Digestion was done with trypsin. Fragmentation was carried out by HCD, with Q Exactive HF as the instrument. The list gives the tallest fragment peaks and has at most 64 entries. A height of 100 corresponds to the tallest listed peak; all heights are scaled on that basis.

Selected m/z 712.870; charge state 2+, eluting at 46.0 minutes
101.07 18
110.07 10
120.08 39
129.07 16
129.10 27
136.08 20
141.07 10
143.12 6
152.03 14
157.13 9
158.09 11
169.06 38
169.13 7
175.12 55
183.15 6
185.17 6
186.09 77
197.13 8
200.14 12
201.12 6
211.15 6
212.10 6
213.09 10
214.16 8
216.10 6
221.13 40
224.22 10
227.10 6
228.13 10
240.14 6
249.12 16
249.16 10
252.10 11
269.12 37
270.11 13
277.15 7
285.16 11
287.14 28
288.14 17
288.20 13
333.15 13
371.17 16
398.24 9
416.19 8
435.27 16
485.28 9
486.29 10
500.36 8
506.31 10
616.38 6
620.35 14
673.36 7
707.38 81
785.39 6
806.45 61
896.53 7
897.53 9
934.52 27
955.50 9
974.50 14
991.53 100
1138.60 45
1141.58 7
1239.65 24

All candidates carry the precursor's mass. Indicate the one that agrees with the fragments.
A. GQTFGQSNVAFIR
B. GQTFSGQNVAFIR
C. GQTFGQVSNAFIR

Best fit: C
How many b and y ions does each candidate match? 11 for A, 9 for B and 13 for C.

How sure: secure
Ion assignments:
| m/z | ion |
|---|---|
| 175.12 | y1 |
| 288.20 | y2 |
| 435.27 | y3 |
| 506.31 | y4 |
| 620.35 | y5 |
| 707.38 | y6 |
| 806.45 | y7 |
| 934.52 | y8 |
| 991.53 | y9 |
| 1138.60 | y10 |
| 1239.65 | y11 |
| 186.09 | b2 |
| 287.14 | b3 |
| 974.50 | y9-NH3 |
| 169.06 | b2-NH3 |
| 269.12 | b3-H2O |
| 270.11 | b3-NH3 |
| 416.19 | b4-H2O |
| 158.09 | a2 |
| 200.14 | QV-CO internal |
| 221.13 | TF-CO internal |
| 228.13 | QV internal |
| 249.12 | TF internal |
| 285.16 | GQV internal |
| 333.15 | FGQ internal |
| 101.07 | Imm-Q |
| 120.08 | Imm-F |